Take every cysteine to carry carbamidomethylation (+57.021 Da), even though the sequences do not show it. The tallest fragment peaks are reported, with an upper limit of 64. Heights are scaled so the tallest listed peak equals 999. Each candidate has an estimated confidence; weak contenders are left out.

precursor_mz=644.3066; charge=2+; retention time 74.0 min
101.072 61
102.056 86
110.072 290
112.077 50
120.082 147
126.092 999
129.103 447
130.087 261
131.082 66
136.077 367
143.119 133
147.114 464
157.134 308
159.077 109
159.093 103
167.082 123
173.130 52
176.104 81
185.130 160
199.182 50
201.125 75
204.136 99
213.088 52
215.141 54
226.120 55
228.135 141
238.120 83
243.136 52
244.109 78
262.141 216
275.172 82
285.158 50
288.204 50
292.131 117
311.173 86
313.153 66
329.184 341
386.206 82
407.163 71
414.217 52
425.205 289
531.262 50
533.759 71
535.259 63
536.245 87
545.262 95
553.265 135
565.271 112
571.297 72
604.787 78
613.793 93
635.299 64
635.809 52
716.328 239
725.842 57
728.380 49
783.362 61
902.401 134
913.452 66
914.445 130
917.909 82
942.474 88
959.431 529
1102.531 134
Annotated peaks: 101.07 -> Imm-Q; 129.10 -> y1-H2O; 130.09 -> y1-NH3; 136.08 -> Imm-Y; 147.11 -> y1; 159.09 -> Imm-W; 262.14 -> y2; 311.17 -> b3-H2O; 329.18 -> b3; 386.21 -> b4; 425.21 -> y3; 535.26 -> y4-H2O; 553.27 -> y4; 635.30 -> prec-H2O^2+; 716.33 -> y5; 959.43 -> y7
What it could be:
1. (+42.01)-TGKGWYQYDK [0.90]
2. TGK(+42.01)GWYQYDK [0.05]
The doubt is over which residue is modified.
Modified residues: acetylation on the N-terminus
Calculated monoisotopic mass: 1286.5932 Da
Share of listed intensity explained: 41%
Bonds covered: 7 of 9
Protein: Peroxisomal bifunctional enzyme (EHHADH, Q08426)
Species: Homo sapiens
Neutral mass: 1286.599 Da

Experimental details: Species: Homo sapiens. Sample conditions: method: Q Exactive, LC-MS/MS. Proteolysis was carried out with trypsin. Fragmentation | HCD.